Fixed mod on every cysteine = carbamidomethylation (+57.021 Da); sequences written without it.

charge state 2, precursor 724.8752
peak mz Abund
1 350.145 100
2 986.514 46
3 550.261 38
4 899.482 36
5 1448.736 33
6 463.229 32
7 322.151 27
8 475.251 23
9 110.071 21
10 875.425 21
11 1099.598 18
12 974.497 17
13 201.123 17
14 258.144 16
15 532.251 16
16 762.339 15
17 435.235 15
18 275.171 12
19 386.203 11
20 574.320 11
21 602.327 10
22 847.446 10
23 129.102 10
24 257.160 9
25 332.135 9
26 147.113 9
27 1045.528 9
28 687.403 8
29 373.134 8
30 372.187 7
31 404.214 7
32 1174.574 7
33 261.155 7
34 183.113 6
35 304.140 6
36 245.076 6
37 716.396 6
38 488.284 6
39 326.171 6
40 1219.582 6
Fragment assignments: 147.113 y1 +K; 275.171 y2 +Q; 404.214 y3 +E; 475.251 y4 +A; 574.320 y5 +V; 875.425 b8; 974.497 b9 +V; 1045.528 b10 +A; 1174.574 b11 +E; 129.102 y1-H2O; 257.160 y2-H2O; 258.144 y2-NH3; 386.203 y3-H2O; 372.187 b7-NH3++; 1448.736 p
Shortlist:
- QVLKGM(ox)SDVAEQK, probability 0.40
- QVLKGM(ox)SDVAQEK, probability 0.35
Observed mass: 1447.736 Da

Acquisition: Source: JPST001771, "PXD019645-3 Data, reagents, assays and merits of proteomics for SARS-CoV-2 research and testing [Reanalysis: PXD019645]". Sample details: material: cells. Protease used: trypsin. Recorded on Orbitrap Fusion Lumos.